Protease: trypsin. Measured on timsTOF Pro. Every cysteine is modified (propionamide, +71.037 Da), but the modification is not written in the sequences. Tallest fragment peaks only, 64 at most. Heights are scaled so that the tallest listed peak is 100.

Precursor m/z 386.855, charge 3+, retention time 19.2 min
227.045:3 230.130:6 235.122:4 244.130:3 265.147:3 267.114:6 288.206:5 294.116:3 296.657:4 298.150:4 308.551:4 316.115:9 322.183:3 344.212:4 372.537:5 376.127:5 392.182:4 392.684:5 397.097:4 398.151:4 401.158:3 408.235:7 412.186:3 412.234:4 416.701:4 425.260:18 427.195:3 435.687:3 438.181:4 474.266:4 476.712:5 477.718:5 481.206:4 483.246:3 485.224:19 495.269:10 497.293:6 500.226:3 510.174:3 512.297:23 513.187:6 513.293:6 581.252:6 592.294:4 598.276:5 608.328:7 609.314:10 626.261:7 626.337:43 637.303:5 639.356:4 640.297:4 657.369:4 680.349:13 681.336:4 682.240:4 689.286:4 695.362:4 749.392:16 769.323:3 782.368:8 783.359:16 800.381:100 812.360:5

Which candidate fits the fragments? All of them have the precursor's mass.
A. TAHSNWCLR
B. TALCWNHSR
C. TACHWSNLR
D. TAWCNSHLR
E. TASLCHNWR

D fits best.

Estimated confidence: 99%
Peak labels: y2+ at 288.206; int. CNS at 376.127; y6-NH3++ at 392.182; y3-NH3+ at 408.235; y3+ at 425.260; y7-NH3++ at 485.224; y4-NH3+ at 495.269; y4+ at 512.297; int. CNSH at 513.187; y5-H2O+ at 608.328; y5-NH3+ at 609.314; y5+ at 626.337; y6-H2O+ at 782.368; y6-NH3+ at 783.359; y6+ at 800.381